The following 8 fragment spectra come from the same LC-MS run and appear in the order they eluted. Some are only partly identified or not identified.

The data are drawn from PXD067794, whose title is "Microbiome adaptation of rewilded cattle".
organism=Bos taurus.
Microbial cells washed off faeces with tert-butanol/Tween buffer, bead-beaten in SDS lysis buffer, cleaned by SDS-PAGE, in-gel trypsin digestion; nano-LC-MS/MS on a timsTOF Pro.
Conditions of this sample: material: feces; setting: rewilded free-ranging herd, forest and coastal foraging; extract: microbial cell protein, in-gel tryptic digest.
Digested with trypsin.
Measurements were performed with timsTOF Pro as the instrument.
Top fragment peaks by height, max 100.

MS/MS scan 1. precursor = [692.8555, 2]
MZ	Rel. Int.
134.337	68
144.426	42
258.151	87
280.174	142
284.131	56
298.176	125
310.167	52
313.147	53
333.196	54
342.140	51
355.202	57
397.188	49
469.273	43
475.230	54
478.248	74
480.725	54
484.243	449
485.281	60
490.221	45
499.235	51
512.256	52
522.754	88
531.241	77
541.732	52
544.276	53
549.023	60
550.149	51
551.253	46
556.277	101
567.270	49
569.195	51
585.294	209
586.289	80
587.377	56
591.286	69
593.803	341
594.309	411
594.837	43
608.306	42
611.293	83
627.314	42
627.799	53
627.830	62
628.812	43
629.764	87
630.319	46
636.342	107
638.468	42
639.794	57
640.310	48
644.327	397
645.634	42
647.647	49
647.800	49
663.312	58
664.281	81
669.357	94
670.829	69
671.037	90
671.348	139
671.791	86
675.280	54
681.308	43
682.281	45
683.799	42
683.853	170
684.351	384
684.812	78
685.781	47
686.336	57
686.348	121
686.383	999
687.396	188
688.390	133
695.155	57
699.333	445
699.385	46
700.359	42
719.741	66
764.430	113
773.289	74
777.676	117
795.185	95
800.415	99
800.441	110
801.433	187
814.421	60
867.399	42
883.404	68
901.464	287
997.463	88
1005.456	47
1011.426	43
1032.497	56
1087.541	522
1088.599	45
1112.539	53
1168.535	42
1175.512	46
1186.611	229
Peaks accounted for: y6 at 686.383, y7 +N at 800.415, y8 +T at 901.464, y10 +GE at 1087.541, y10^2 at 544.276, y11 +V at 1186.611, y11^2 at 593.803, y12^2 +T at 644.327, b3 +PTV at 298.176, b4 +G at 355.202, b5 +E at 484.243, b6 +T at 585.294, b7 +N at 699.333, b9 +PS at 883.404, b10 +N at 997.463, y4-NH3 at 485.281, y6-NH3 at 669.357, b6-H2O at 567.270, b7-H2O at 681.308, parent-H2O^2 at 683.853, parent-NH3^2 at 684.351, y11^2 iso1 at 594.309
Likeliest peptide: PTVGETNPSNIQK 99%

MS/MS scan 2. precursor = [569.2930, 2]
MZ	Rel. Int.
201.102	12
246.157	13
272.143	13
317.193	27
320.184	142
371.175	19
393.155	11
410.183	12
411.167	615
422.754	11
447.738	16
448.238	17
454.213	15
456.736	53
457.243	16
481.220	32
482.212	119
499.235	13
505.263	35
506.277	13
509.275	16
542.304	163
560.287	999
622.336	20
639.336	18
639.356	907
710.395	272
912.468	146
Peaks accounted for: y2 +AR at 246.157, y3 +A at 317.193, y5 +PQ at 542.304, y6 +P at 639.356, y6^2 at 320.184, y7 +A at 710.395, y8 +W[Oxidation] at 912.468, y8^2 at 456.736, y9^2 +P at 505.263, b4 at 499.235, y6-NH3 at 622.336, b3-H2O at 410.183, b3-NH3 at 411.167, b4-H2O at 481.220, parent-H2O^2 at 560.287
Likeliest peptide: QPW[Oxidation]APPQAAR 75%

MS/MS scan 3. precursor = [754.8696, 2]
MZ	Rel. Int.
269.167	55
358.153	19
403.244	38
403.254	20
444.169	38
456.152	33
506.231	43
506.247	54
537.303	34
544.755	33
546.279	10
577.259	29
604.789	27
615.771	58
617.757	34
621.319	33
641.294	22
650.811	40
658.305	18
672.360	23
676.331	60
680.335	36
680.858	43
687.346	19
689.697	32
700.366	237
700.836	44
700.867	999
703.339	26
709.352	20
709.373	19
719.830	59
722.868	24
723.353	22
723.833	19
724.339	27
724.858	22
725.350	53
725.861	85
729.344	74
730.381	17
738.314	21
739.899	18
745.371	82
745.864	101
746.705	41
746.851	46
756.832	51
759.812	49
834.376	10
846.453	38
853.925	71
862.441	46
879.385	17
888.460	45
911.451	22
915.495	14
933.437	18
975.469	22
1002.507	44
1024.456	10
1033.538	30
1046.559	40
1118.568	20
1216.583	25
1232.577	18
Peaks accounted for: y4 at 506.247, y7 +NIL at 846.453, y12^2 at 680.858, b9 at 1002.507, b11 +ET at 1232.577, parent-H2O^2 at 745.371, parent-NH3^2 at 745.864
Likeliest peptide: M[Oxidation]KGEAENILETEK isolated at M+1 30%

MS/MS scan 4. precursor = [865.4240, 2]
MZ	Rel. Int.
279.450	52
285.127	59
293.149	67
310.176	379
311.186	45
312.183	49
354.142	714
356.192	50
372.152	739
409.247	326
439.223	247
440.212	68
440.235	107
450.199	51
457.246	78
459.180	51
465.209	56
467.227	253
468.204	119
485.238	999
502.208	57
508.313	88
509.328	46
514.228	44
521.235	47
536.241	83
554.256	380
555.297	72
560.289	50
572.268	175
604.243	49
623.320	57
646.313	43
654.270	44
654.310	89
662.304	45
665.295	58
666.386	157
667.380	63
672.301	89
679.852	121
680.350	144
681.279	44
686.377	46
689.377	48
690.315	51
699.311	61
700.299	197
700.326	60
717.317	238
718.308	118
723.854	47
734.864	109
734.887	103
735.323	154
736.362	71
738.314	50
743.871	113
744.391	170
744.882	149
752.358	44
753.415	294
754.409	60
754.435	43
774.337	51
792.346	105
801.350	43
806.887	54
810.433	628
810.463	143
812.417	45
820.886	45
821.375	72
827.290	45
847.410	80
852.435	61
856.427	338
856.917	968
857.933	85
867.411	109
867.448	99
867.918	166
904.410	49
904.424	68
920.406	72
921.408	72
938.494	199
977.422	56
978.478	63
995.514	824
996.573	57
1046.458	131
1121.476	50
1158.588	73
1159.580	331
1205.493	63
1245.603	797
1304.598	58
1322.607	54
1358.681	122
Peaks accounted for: y2 +YK at 310.176, y3 +V at 409.247, y4 +V at 508.313, y6 +GT at 666.386, y7 +S at 753.415, y8 +G at 810.433, y9 +Q at 938.494, y10 +G at 995.514, y11 +Y at 1158.588, y12 +S at 1245.603, y12^2 at 623.320, y13 +I at 1358.681, y13^2 at 679.852, y14^2 +Q at 743.871, b3 +Q[Deamidated]NQ at 372.152, b4 +I at 485.238, b5 +S at 572.268, b6 +Y at 735.323, b7 +G at 792.346, b8 +Q at 920.406, b9 +G at 977.422, b11 +SG at 1121.476, y2-NH3 at 293.149, y10-NH3 at 978.478, y14-H2O^2 at 734.887, b3-H2O at 354.142, b4-H2O at 467.227, b4-NH3 at 468.204, b5-H2O at 554.256, b6-H2O at 717.317, b6-NH3 at 718.308, b7-H2O at 774.337, b10-H2O at 1046.458, b12-NH3 at 1205.493, b13-NH3 at 1304.598, parent-H2O^2 at 856.427, parent-NH3^2 at 856.917, int NQI at 356.192, y13^2 iso1 at 680.350, b8 iso1 at 921.408
Likeliest peptide: Q[Deamidated]NQISYGQGSGTVVYK 75%; alternatively QN[Deamidated]QISYGQGSGTVVYK 15%
Positional isomers that this scan does not fully resolve.

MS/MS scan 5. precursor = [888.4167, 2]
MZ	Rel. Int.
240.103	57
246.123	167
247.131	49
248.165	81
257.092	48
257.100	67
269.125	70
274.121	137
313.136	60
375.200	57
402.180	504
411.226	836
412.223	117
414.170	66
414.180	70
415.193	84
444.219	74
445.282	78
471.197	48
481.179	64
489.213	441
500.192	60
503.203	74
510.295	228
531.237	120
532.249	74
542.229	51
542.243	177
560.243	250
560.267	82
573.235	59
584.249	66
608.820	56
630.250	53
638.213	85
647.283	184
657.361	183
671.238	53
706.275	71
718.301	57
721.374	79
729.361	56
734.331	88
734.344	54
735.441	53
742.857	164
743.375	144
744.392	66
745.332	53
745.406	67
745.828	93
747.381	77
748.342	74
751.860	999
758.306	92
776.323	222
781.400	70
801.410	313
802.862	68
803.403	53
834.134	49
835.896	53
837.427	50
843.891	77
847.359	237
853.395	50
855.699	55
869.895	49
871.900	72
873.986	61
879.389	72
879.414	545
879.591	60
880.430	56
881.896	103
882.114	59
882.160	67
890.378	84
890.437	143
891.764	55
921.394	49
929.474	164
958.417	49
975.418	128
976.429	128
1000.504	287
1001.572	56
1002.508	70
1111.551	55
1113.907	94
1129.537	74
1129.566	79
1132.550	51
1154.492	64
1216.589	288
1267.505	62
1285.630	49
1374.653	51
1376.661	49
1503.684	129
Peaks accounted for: y2 +TK at 248.165, y3 +Y at 411.226, y4 +V at 510.295, y5 +F at 657.361, y6 +S at 744.392, y7 +G at 801.410, y8 +Q at 929.474, y9 +A at 1000.504, y10 +E at 1129.566, y11 +S at 1216.589, y13 +SA at 1374.653, y14^2 +Q at 751.860, b2 +AW[Oxidation] at 274.121, b3 +Q at 402.180, b4 +S at 489.213, b5 +A at 560.243, b6 +S at 647.283, b7 +E at 776.323, b8 +A at 847.359, b9 +Q at 975.418, y10-H2O at 1111.551, y14-H2O^2 at 742.857, y15-H2O^2 at 843.891, b4-H2O at 471.197, b5-H2O at 542.243, b6-NH3 at 630.250, b7-H2O at 758.306, a2 at 246.123, a5 at 532.249, parent-H2O^2 at 879.414, b9 iso1 at 976.429
Likeliest peptide: AW[Oxidation]QSASEAQGSFVYTK 75%

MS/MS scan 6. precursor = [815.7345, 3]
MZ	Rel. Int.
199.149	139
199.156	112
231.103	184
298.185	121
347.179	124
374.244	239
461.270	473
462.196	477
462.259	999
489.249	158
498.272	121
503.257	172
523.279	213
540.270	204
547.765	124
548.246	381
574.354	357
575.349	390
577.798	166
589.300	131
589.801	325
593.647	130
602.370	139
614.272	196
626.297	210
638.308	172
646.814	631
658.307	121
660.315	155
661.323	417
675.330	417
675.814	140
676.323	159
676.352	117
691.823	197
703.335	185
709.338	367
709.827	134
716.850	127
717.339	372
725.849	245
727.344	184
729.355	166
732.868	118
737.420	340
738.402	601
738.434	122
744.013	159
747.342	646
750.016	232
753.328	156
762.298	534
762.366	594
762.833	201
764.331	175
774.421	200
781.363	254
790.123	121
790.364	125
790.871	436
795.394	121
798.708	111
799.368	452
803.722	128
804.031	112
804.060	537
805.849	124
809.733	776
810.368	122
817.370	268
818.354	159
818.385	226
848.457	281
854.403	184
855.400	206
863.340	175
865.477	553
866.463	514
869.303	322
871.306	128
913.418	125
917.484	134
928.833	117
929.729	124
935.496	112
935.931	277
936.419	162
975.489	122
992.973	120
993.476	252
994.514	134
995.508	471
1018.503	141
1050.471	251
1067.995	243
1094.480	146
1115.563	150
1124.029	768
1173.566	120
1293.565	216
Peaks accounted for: y3 +VQK at 374.244, y4 +S at 461.270, y5 +I at 574.354, y6 +Y at 737.420, y7 +Q[Deamidated] at 866.463, y8 +E at 995.508, y12^2 at 691.823, y14^2 +SQ at 799.368, y20^2 at 1124.029, y21^2 +V at 1173.566, b8 at 848.457, b9 +S at 935.496, b11^2 +QN at 589.300, b12^2 +D at 646.814, b13^2 +G at 675.330, b14^2 +T at 725.849, b15^2 +E at 790.364, b17^2 +Q[Deamidated]Y at 936.419, b18^2 +I at 992.973, y8-H2O^2 at 489.249, y9-NH3^2 at 540.270, y11-NH3^2 at 626.297, y13-NH3^2 at 747.342, b9-H2O at 917.484, b10-H2O^2 at 523.279, b12-NH3^2 at 638.308, b14-H2O^2 at 716.850, b14-NH3^2 at 717.339, b15-H2O^2 at 781.363, parent-H2O^3 at 809.733, b18^2 iso1 at 993.476
Likeliest peptide: VVLGDHNLSQNDGTEQ[Deamidated]YISVQK 60%; alternatively VVLGDHNLSQNDGTEQYISVQ[Deamidated]K 25%
Positional isomers that this scan does not fully resolve.

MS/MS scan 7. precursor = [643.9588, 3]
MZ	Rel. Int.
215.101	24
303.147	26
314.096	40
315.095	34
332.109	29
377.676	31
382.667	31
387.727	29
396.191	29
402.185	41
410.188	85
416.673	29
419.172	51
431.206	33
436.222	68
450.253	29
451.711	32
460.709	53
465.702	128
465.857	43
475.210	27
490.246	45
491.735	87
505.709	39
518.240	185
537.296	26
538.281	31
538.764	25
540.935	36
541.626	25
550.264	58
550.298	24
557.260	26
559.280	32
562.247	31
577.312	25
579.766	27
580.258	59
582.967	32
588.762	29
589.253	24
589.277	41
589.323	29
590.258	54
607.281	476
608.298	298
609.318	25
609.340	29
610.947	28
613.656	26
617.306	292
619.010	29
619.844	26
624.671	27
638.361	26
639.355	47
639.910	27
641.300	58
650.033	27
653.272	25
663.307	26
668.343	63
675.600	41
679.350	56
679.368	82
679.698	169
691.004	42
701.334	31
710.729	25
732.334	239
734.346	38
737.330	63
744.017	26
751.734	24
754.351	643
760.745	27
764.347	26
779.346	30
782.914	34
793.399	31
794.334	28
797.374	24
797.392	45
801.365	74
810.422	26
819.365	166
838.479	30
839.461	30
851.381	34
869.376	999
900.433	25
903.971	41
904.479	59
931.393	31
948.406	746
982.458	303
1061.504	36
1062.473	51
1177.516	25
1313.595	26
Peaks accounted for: y3 +SW[Oxidation]K at 436.222, y4 +N at 550.264, y5 +G at 607.281, y6 +F at 754.351, y6^2 at 377.676, y7 +D at 869.376, y8 +L at 982.458, y8^2 at 491.735, b3 +DRM[Oxidation] at 419.172, b4 +V at 518.240, b5 +V at 617.306, b6 +D at 732.334, b7 +S at 819.365, b7^2 at 410.188, b8 +E at 948.406, b9 +L at 1061.504, b10^2 +D at 588.762, y5-H2O at 589.277, y5-NH3 at 590.258, y6-NH3 at 737.330, b7-H2O at 801.365, b8-NH3 at 931.393, b8-H2O^2 at 465.702, b10-H2O^2 at 579.766, b10-NH3^2 at 580.258, a4 at 490.246, int VD at 215.101, int DSE-H2O at 314.096, int DSE at 332.109
Likeliest peptide: DRM[Oxidation]VVDSELDFGNSW[Oxidation]K 75%

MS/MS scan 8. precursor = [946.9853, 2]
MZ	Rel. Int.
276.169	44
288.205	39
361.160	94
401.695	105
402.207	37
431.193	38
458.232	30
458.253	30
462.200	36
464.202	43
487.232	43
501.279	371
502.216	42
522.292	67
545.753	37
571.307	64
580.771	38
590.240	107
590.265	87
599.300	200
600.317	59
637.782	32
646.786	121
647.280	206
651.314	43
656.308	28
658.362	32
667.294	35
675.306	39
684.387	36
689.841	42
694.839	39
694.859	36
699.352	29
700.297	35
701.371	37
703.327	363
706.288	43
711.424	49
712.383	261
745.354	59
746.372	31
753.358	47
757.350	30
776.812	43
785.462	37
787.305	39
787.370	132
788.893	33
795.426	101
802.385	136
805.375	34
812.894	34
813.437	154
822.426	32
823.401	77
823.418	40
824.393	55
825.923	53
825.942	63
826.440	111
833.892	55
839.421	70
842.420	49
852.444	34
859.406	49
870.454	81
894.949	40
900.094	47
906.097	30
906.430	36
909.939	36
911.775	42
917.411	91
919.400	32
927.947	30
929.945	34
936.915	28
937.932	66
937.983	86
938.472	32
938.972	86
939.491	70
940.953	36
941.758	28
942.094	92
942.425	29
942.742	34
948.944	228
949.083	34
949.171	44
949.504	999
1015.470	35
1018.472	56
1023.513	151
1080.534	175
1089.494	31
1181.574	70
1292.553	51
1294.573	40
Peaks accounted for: y2 +IR at 288.205, y7 at 839.421, y9 +PS at 1023.513, y10 +G at 1080.534, y11 +T at 1181.574, y15^2 at 833.892, b5 at 599.300, b6 +L at 712.383, b7 +T at 813.437, b8 +G at 870.454, b7-H2O at 795.426, b8-H2O at 852.444, b9-H2O at 949.504, a5 at 571.307, a6 at 684.387, parent-H2O^2 at 937.983, parent-NH3^2 at 938.472, int PSSTE at 502.216
Likeliest peptide: LLEDQLTGPSSTEAYIR 85%